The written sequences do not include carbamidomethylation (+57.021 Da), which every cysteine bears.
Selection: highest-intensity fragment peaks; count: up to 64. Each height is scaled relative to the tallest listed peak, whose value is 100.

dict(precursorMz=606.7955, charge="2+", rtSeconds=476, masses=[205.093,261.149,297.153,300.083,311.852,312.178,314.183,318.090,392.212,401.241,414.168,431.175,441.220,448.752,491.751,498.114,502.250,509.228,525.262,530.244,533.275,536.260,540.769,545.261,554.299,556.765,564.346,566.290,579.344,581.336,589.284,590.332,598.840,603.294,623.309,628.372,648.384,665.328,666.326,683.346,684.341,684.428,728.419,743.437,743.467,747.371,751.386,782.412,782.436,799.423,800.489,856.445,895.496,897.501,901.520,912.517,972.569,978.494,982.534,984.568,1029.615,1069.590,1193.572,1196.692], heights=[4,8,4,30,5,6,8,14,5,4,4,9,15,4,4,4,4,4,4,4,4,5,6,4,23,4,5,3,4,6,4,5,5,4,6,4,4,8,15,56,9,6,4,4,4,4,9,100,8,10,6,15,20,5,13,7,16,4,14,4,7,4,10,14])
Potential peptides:
* DDSLVELEHR, probability 0.99
Modifications: none
Precursor mass error: -1.5 ppm
Matched intensity: 53%
Bond coverage: 7 of 9
Protein's organism: Mus musculus
Observed mass: 1211.576 Da
Fragment ions:
- y6, 782.41
- y5, 683.35
- b3-H2O, 300.08
- y4, 554.30
- y7, 895.50
- y5-NH3, 666.33
- y3, 441.22
- y8, 982.53
- b3, 318.09
- b4, 431.18
- y5-H2O, 665.33
- y2, 312.18
- y9-NH3^2+, 540.77
- b5, 530.24
- a5, 502.25

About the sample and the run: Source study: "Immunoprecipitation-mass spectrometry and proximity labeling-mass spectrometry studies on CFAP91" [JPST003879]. The analysed material came from Mus musculus. Experimental condition: method: nanoLC-MS/MS, timsTOF Pro. Digest: trypsin.